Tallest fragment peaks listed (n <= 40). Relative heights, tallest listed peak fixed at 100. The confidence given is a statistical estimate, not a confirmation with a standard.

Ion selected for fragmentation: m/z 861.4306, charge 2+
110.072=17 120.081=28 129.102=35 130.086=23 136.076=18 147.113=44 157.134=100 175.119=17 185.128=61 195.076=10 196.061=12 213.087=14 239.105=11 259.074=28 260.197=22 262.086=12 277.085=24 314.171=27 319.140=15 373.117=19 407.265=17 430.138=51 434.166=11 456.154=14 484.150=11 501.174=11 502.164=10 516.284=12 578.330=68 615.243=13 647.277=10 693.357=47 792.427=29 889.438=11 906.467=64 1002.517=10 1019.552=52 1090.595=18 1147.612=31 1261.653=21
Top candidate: AIEM(+15.99)NGALNVDGNFIK (confident, 99%)
Elemental formula: C74H120N20O25S
Monoisotopic mass: 1720.8454 Da
Cleavages seen: 13 of 15
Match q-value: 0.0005
Source protein: Eukaryotic translation initiation factor 4H isoform X1 (LOC118274793, A0A9R0DCT1)
Location: 93-108
Fragment annotation:
- immonium F, 120.08
- y1-H2O, 129.10
- y1-NH3, 130.09
- y1, 147.11
- a2, 157.13
- b2, 185.13
- internal EM(+15.99)-H2O, 259.07
- y2, 260.20
- internal M(+15.99)N, 262.09
- internal EM(+15.99), 277.09
- b3, 314.17
- internal GNF, 319.14
- y3, 407.27
- internal DGNF, 434.17
- y5, 578.33
- b6-NH3, 615.24
- y6, 693.36
- y7, 792.43
- y8-NH3, 889.44
- y8, 906.47
- y9-NH3, 1002.52
- y9, 1019.55
- y10, 1090.60
- y11, 1147.61
- y12, 1261.65

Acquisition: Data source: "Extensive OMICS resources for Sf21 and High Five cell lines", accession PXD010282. The study covers Spodoptera frugiperda and Trichoplusia ni. Conditions of this sample: strain: Sf21; material: cells; extract: tryptic peptides, high pH reversed-phase prefractionated; method: MaxQuant Andromeda peak list, HCD FTMS. Proteins were cut into peptides with trypsin. Multiply charged fragments may be listed at their singly charged m/z, since the data were charge-deconvoluted.